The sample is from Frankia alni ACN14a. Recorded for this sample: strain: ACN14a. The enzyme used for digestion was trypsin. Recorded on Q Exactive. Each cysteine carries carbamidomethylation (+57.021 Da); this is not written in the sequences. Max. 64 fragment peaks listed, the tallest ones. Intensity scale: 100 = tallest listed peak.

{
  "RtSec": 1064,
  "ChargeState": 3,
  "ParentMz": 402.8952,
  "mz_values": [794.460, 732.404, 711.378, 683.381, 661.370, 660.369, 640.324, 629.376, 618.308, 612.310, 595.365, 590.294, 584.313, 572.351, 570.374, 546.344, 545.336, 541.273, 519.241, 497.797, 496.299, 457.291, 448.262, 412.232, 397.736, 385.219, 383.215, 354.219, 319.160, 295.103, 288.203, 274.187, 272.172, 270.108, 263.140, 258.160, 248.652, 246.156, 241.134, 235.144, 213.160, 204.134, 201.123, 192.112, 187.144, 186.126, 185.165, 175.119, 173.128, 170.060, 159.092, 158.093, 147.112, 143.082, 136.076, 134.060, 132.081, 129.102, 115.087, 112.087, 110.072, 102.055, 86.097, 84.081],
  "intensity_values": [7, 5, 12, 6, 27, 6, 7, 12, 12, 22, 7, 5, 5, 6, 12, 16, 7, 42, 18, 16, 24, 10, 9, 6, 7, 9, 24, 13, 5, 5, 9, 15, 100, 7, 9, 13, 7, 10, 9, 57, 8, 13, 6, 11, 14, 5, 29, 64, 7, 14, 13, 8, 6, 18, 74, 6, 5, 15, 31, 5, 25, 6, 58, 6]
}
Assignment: RPSAEAVLHAR
Estimated probability: 99%
Modified residues: none | Molecular formula: C51H87N19O15 | Precursor error: +0.7 ppm | Intensity explained: 33% | Bonds covered: 7 of 10 | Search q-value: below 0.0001 | Protein match: Methylthioribulose-1-phosphate dehydratase (mtnB, Q0RQV3) | Taxon: Frankia alni | Residues the ladder does not order: R1-A4
Labelled peaks: L/I immonium = 86.097, E immonium = 102.055, H immonium = 110.072, R-NH3 immonium = 112.087, y1-NH3 = 158.093, y1 = 175.119, y3^2 = 192.112, y2 = 246.156, y4^2 = 248.652, y3 = 383.215, b4 = 412.232, y4 = 496.299, b5 = 541.273, a6 = 584.313, y5 = 595.365, b6 = 612.310, a7 = 683.381, b7 = 711.378